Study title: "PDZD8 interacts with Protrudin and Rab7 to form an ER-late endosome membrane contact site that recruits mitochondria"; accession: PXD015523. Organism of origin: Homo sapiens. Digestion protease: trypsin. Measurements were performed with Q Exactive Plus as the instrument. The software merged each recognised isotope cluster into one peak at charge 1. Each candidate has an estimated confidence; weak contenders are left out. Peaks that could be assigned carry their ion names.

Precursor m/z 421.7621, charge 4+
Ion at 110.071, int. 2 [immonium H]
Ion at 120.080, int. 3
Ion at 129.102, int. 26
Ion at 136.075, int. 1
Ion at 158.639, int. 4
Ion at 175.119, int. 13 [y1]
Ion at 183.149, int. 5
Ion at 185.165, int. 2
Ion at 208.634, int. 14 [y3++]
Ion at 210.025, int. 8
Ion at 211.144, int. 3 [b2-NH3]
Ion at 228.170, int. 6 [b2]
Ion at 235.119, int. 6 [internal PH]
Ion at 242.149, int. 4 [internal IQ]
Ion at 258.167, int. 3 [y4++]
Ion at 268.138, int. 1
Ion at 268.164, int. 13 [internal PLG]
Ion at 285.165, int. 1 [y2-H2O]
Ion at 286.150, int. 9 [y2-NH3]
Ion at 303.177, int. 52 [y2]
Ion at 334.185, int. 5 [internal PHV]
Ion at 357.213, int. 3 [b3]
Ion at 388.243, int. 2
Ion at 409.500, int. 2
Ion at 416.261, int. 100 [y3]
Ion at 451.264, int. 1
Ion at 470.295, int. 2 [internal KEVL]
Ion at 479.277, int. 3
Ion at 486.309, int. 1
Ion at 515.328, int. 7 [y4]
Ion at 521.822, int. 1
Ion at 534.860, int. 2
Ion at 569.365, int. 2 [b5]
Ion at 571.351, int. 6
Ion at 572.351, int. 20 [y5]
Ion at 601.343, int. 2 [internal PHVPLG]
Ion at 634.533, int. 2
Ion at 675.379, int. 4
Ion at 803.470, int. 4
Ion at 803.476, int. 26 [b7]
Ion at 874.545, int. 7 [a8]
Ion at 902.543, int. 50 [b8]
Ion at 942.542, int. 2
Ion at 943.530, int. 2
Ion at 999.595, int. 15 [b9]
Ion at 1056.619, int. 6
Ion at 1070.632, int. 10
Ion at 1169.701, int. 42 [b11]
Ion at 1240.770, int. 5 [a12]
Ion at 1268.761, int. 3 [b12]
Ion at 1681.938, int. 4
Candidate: VKEVLPHVPLGVIQR
Confidence: probable, 95%
Molecular formula: C78H134N22O19
Monoisotopic mass: 1683.0196 Da
Mass error: -0.2 ppm
Bond coverage: 11 of 14
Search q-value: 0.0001
Organism: Homo sapiens
Precursor neutral mass: 1683.019 Da
Residues the ladder does not order: V1-K2, V4-L5, P6-H7